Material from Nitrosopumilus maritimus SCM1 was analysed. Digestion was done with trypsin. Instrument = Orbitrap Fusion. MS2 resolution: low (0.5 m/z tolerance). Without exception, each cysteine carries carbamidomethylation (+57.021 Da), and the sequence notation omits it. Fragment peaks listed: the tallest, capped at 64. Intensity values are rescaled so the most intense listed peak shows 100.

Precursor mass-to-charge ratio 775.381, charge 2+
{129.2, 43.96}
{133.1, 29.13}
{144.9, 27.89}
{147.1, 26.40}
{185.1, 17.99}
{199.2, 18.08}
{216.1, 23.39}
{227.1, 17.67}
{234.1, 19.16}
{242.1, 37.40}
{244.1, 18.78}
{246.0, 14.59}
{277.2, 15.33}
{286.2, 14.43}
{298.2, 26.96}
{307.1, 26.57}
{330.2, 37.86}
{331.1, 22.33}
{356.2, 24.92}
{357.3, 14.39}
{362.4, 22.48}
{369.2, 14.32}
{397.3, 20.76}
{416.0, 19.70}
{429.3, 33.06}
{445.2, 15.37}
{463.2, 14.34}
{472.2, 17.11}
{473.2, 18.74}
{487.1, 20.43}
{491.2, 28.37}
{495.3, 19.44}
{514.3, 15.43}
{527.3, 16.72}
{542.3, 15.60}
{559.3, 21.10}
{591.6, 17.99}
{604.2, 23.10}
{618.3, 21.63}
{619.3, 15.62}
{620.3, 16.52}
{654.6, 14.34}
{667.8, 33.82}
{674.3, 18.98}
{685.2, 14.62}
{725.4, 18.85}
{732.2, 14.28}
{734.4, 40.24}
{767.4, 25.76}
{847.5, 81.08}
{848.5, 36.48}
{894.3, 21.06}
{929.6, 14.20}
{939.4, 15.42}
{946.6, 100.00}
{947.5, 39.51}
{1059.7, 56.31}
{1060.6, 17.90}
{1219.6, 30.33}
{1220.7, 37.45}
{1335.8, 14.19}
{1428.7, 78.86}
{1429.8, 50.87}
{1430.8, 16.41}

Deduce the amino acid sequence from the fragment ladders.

Since the precursor at m/z 775.381 has charge 2+, its neutral mass is 1548.747 Da.

Here is the y series, read from the C-terminus and starting from water plus a proton (19.018):
y1 147.1: +128.1 = K/Q
y3 362.4: +215.3 = a gap, perhaps K/Q + S, or N + T
y5 620.3: +257.9 = a gap consistent with E + E
y6 734.4: +114.1 = N
y7 847.5: +113.1 = L/I
y8 946.6: +99.1 = V
y9 1059.7: +113.1 = L/I
y10 1219.6: +159.9 = C(+57.02)
From the final y ion to the full peptide (MH+): 330.2 = an unresolved gap

Stepping through the b ions from the N-terminus, beginning from a proton (1.007):
b2 144.9: +143.9 = a gap, perhaps G + S
b3 216.1: +71.2 = A
b? 604.2: +388.1 = an unresolved gap

The complement of y 1219.6 lies 115.1 from b 216.1: D

From these steps alone: <gap 143.9>ADCLVLN<gap 257.9><gap 215.3>(K/Q). L is written for L/I.

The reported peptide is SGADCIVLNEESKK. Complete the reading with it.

143.9 = SG (calculated 144.053)
257.9 = EE (calculated 258.085)
215.3 = SK (calculated 215.127)
The peptide's calculated mass is 1548.745 Da.

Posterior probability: 99%
Assigned peaks: 147.1 (y1), 362.4 (y3), 620.3 (y5), 734.4 (y6), 847.5 (y7), 946.6 (y8), 1059.7 (y9), 1219.6 (y10), 667.8 (y11(2+)), 144.9 (b2), 216.1 (b3), 604.2 (b6), 129.2 (y1-18), 929.6 (y8-17), 685.2 (b7-18), 463.2 (a5), 473.2 (b5-18 or y4-18), 491.2 (b5 or y4), 848.5 (y7 isotope), 947.5 (y8 isotope), 1060.6 (y9 isotope)